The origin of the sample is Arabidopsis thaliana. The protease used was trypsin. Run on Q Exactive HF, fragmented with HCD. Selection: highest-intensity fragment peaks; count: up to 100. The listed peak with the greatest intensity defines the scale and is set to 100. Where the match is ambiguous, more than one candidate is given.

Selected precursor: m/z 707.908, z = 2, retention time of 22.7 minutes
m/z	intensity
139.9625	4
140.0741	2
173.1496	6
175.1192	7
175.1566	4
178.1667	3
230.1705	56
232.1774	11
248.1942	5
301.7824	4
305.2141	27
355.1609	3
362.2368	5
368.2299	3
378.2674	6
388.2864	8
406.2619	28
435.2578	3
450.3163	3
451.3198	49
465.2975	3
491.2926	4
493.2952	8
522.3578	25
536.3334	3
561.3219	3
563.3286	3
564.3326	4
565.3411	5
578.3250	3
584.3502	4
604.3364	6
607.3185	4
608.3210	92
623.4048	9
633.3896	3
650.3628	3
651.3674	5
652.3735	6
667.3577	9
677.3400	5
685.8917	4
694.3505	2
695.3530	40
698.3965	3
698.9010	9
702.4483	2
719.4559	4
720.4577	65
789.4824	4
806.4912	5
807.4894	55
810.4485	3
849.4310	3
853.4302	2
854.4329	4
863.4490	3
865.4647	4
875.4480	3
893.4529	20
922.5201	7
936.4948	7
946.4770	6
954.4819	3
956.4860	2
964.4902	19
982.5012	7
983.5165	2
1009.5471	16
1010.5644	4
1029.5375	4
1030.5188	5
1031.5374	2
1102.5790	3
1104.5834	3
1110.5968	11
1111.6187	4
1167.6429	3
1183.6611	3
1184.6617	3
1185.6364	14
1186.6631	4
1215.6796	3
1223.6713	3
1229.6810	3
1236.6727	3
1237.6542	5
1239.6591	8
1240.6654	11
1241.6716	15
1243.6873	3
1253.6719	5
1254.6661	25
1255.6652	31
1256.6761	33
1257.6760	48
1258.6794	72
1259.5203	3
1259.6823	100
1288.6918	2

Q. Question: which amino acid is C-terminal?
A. That is lysine (K).

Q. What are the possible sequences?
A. [TMTpro]-TSDSPTAK[TMTpro] (confidence 99%)

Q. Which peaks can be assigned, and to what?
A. {"cleaved tag": 305.2141, "a(1)+": 378.2674, "b(1)+": 406.2619, "y(1)+": 451.3198, "a(2)+": 465.2975, "b(2)+": 493.2952, "y(2)+": 522.3578, "b(3)+": 608.3210, "y(3)+": 623.4048, "a(4)+": 667.3577, "b(4)-H2O+": 677.3400, "b(4)+": 695.3530, "p-H2O++": 698.9010, "y(4)-H2O+": 702.4483, "y(4)+": 720.4577, "y(5)-H2O+": 789.4824, "y(5)+": 807.4894, "b(6)-H2O+": 875.4480, "b(6)+": 893.4529, "y(6)+": 922.5201, "a(7)+": 936.4948, "b(7)-H2O+": 946.4770, "b(7)+": 964.4902, "y(7)+": 1009.5471}

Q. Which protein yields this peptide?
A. Subtilisin-like protease SBT1.4 (SBT1.4, Q9LVJ1), residues 466 to 473; number of other genes with the same peptide: 2.

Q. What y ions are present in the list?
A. y1, y2, y3, y4, y5, y6 and y7.

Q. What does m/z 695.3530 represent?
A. At m/z 695.3530: b(4)+, corresponding to the first 4 residues (TSDS), charge 1+.